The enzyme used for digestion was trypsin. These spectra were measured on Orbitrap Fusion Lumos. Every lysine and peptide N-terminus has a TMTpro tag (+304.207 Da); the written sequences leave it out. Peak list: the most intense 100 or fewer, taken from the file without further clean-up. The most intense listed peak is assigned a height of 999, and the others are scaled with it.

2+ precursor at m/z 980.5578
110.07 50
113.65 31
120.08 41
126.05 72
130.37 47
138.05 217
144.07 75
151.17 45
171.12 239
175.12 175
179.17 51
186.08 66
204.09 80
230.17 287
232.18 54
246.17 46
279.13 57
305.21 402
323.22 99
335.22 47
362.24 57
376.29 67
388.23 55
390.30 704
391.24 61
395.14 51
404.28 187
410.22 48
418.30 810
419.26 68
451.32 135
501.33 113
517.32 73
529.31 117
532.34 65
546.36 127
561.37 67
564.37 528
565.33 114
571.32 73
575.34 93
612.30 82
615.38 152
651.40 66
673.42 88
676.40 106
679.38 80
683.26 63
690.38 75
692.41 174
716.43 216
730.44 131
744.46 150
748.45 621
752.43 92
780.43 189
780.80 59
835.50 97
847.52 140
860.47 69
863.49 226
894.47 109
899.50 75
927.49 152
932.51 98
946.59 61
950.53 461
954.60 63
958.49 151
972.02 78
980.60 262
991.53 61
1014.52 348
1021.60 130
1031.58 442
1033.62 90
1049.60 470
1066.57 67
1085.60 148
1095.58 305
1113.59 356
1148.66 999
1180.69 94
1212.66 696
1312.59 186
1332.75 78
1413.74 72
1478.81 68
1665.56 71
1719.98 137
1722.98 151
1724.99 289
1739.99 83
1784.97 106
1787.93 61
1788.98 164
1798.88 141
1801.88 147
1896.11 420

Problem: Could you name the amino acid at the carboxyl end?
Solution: K, lysine.

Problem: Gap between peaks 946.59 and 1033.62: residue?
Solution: Between the peaks lies a gap of 87.03, matching serine (S), for which the residue mass is 87.03.

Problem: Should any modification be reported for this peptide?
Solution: Yes, it bears oxidation on M2 and oxidation on P11.

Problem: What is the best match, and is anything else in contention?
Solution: IM[Oxidation]NTFSVVPSP[Oxidation]K, probability 90%

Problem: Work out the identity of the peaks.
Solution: immonium F = 120.08, cleaved tag = 305.21, a1 = 390.30, b1 = 418.30, y1 = 451.32, b2-CH4SO = 501.33, y2-H2O = 546.36, y2 = 564.37, b2 = 565.33, b3-CH4SO = 615.38, y3 = 651.40, b3 = 679.38, b4-CH4SO = 716.43, y4-H2O = 730.44, y4 = 748.45, a4 = 752.43, b4 = 780.43, y5 = 847.52, b5-CH4SO = 863.49, a5 = 899.50, b5 = 927.49, y6 = 946.59, b6-CH4SO = 950.53, b6 = 1014.52, y7 = 1033.62, b7-CH4SO = 1049.60, a7 = 1085.60, b7-H2O = 1095.58, b7 = 1113.59, b8-CH4SO = 1148.66, y8 = 1180.69, b8 = 1212.66, b10-CH4SO = 1332.75, y11-CH4SO = 1478.81